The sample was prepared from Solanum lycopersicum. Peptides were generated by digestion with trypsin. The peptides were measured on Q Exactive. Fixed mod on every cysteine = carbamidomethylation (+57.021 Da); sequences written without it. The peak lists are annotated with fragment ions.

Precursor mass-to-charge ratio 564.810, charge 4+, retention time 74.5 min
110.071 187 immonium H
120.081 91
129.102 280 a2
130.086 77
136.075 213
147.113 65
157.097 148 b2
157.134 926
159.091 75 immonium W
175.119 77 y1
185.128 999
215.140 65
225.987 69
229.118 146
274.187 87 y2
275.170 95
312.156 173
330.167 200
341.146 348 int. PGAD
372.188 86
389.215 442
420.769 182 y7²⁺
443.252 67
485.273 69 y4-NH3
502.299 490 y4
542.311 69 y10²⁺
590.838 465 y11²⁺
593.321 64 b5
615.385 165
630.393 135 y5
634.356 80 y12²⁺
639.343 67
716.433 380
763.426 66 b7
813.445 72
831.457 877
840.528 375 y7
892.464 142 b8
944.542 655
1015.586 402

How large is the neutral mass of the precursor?
Take the m/z, subtract 1.00728, multiply what remains by 4, and you get 2255.211 Da.

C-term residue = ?
That is arginine (R).

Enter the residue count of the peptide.
Residue count: 21.

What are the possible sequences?
GVLHWVAEPSPGADPLKVEVR
Confidence: 99%

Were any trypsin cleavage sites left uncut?
1; cleavage was missed after K17.

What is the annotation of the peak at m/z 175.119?
The peak at m/z 175.119 belongs to y1, i.e. the last residue (R), charge 1+.